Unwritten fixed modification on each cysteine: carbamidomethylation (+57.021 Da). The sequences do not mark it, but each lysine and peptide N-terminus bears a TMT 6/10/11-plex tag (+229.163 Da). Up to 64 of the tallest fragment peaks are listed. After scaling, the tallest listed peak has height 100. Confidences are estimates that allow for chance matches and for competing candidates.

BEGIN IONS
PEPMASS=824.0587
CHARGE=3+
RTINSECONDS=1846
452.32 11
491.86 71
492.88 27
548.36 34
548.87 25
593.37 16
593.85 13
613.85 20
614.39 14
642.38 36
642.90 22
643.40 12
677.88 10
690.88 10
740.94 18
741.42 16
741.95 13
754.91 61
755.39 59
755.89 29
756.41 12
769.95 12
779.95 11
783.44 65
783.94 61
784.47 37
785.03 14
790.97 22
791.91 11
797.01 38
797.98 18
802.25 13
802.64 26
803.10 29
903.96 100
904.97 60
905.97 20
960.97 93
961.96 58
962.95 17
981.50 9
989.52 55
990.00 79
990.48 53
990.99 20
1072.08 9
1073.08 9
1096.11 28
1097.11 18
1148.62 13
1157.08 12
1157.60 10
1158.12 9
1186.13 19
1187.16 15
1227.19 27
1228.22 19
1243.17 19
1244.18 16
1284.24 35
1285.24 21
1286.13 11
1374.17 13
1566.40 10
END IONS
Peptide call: RGP(ox)P(ox)GAP(ox)GEMGPQGP(ox)P(ox)GEP(ox)GFR 60%
Measured neutral mass: 2469.154 Da
Fragment ions: y8 2+ = 452.32, y4 = 491.86, y4 isotope = 492.88, b9 2+ = 548.36, y11 2+ = 593.37, b10 2+ = 614.39, b11 2+ = 642.38, y6 = 677.88, b12 2+ = 690.88, b13 2+ = 754.91, b14 2+ = 783.44, y7 = 790.97, y7 isotope = 791.91, b6 = 797.01, b6 isotope = 797.98, y8 = 903.96, y8 isotope = 904.97, y9 = 960.97, y9 isotope = 961.96, b18 2+ = 990.00, y10-NH3 = 1072.08, b9 = 1096.11, b9 isotope = 1097.11, b21 2+ = 1148.62, y11 = 1186.13, y11 isotope = 1187.16, b10 = 1227.19, b10 isotope = 1228.22, y12 = 1243.17, y12 isotope = 1244.18, b11 = 1284.24, b11 isotope = 1285.24, y13 = 1374.17, b14 = 1566.40

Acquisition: The sample derives from Homo sapiens. Capsules decellularized, lysed in SDS, S-trap trypsin digestion, TMT 11-plex labeling, pH 9 reversed-phase step elution by ACN percentage, then low-pH C18 nanoLC on Orbitrap Fusion with MS3 reporter detection. Sample conditions: material: lens capsule; fraction: 17% acetonitrile elution step. The peptides come from proteins digested with trypsin. Data were collected with CID fragmentation on Orbitrap Fusion. MS2 resolution: low (0.5 m/z tolerance).